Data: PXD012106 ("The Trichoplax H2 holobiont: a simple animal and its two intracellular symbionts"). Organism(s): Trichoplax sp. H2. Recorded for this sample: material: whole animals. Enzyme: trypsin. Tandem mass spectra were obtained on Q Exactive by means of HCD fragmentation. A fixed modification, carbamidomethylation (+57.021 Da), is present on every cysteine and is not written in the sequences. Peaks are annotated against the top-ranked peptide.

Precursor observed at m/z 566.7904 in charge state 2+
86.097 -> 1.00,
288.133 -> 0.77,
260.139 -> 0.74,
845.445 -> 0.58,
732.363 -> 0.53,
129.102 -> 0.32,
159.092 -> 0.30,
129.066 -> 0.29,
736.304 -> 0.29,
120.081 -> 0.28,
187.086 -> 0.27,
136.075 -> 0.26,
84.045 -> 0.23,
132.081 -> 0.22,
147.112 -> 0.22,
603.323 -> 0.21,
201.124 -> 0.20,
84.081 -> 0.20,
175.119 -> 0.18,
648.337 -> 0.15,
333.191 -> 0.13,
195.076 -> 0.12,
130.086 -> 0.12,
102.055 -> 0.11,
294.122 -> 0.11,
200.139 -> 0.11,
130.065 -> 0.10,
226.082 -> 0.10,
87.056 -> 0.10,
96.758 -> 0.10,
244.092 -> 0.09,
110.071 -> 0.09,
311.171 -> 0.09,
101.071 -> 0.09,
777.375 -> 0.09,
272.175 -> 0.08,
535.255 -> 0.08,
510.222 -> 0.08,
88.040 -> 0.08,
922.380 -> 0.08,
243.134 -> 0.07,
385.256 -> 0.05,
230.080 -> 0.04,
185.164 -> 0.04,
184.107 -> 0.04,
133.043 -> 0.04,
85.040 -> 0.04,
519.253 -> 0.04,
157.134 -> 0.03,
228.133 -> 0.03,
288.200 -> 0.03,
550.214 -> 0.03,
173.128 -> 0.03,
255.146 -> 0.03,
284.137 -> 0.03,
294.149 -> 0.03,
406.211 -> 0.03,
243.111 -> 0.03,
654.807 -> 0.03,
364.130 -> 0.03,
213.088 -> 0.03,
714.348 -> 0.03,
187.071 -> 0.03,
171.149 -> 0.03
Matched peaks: 288.20 is y2 +RI, 603.32 is y5 +NNS, 732.36 is y6 +E, 845.45 is y7 +I, 288.13 is b2 +TW, 714.35 is y6-H2O, 260.14 is a2, 226.08 is internal EN-H2O, 243.13 is internal IE, 244.09 is internal EN, 84.05 is Imm-E-H2O, 86.10 is Imm-L/I, 87.06 is Imm-N, 102.06 is Imm-E, 159.09 is Imm-W
Peptide: TWIENNSRI
Confidence: 98%
Elemental formula: C49H77N15O16
Monoisotopic mass: 1131.5673 Da
Bond coverage: 4 of 8
Source protein: Peptidase S1 domain-containing protein (TRIADDRAFT_63971, B3RWR7)
Protein positions: 279-287
Measured neutral mass: 1131.566 Da
Residues whose order the peaks leave open: T1-W2, N5-S7, R8-I9